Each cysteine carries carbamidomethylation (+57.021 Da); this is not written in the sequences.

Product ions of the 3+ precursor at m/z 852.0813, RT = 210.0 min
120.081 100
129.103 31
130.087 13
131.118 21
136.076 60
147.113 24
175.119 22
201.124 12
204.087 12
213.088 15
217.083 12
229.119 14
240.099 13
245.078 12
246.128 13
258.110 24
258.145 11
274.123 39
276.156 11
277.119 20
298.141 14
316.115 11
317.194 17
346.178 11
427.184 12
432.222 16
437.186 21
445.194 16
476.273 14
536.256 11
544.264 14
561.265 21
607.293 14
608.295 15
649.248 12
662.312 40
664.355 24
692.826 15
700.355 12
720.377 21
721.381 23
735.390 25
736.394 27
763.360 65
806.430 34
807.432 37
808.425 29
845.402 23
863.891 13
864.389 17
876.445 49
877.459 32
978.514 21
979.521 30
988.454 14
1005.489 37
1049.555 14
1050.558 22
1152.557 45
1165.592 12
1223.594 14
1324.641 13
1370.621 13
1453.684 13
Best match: ESVEVGVQCIETAFELTTEDAAR
How sure: 99%
Modified residues: only the fixed ones
Mass error: +12.4 ppm
Share of listed intensity explained: 40%
Backbone bonds with an ion: 16 of 22
From protein: SGTA homodimerisation domain-containing protein (A0A8R2DLT3)
Organism: Bombyx mori
Neutral mass: 2553.222 Da
Residues the ladder does not order: E1-S2, V3-E4, G6-V7, Q8-I10
Explained peaks: 120.081 immonium F | 763.360 y7 | 876.445 y8 | 1152.557 y10 | 662.312 y6 | 1005.489 y9 | 258.110 internal DAA | 175.119 y1 | 561.265 y5 | 317.194 y3 | 432.222 y4 | 445.194 b4 | 298.141 b3-H2O | 544.264 b5 | 1223.594 y11 | 1453.684 y13 | 1324.641 y12 | 427.184 b4-H2O | 700.355 b7 | 217.083 b2 | 316.115 internal EDA

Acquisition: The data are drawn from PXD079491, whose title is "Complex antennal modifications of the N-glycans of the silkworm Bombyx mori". Organism(s): Bombyx mori. Sample conditions: extract: HILIC glycopeptide enrichment, trypsin in-solution digest. For digestion, trypsin was used. Measured on Q Exactive HF (HCD).